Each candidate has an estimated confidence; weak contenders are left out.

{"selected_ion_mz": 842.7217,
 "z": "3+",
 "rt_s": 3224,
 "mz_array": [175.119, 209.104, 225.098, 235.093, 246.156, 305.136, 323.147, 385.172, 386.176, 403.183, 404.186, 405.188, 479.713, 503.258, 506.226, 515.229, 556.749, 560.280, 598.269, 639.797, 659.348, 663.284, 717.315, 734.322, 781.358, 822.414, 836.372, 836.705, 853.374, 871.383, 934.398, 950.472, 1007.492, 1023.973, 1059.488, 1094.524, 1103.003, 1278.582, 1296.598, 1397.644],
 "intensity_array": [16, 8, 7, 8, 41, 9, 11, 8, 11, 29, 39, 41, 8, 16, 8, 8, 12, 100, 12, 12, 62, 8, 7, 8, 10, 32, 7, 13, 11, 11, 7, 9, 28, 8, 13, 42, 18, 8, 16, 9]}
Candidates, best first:
  NNYRNAHSATTW[+15.9949]SGQYVGGAEAR	90%
Calculated mass: 2525.1432 Da; Taxon: Streptomyces avidinii; Neutral mass: 2525.143 Da
Annotation:
175.12 → y1
209.10 → internal-AH
225.10 → internal-HS
246.16 → y2
323.15 → internal-NAH
503.26 → y5
506.23 → b9-17(2+)
556.75 → b10-17(2+)
560.28 → y6
639.80 → y12-18(2+)
659.35 → y7
822.41 → y8
853.37 → b7-17
950.47 → y9
1007.49 → y10
1059.49 → y20-17(2+)
1094.52 → y11
1278.58 → y12-18
1296.60 → y12
1397.64 → y13

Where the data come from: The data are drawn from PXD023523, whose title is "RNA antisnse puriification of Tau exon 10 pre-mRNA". The sample originates from Homo sapiens. Sample conditions: strain: SH-SY5Y; material: cells; genotype: stably expressing Tau minigene; treatment: GAPDH mRNA probe pull-down (control); extract: RNA antisense purification after UV crosslinking. Protease used: trypsin. Instrument = Q Exactive HF; fragmentation = HCD.